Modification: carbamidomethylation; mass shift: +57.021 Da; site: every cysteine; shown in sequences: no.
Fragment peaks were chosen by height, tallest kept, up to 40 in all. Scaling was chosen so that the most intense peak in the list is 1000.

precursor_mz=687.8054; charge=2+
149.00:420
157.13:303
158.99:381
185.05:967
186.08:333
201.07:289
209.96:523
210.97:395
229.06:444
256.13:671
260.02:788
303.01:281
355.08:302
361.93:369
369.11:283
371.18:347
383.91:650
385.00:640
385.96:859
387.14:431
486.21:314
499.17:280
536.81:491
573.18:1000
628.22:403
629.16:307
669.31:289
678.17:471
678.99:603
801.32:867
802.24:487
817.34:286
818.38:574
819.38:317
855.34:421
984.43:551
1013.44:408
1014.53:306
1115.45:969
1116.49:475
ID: MQMENIENEAR[Label:13C(6)15N(4)], very strong
Chemical formula: C47[13C]6H89N13[15N]4O21S2 | Monoisotopic mass: 1373.5943 Da | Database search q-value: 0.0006 | From protein: Protein BNI1 (BNI1, P41832) | Organism: Saccharomyces cerevisiae | Order not fixed by the main ion series: M1-Q2, N8-E9
Fragment annotation:
1115.45  y9
185.05  y1
260.02  b2
256.13  y2
678.99  parent-H2O 2+
984.43  y8
1116.49  y9 M+1
855.34  y7
628.22  y5
371.18  y6 2+
499.17  y4

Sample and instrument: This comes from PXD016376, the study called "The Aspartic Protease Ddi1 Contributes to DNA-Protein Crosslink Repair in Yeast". Sample: Saccharomyces cerevisiae. Sample conditions: material: chromatin fraction. Digest: trypsin. Instrument: Orbitrap Fusion; fragmentation: HCD. Fragments were measured at unit resolution, so match them within 0.5 m/z.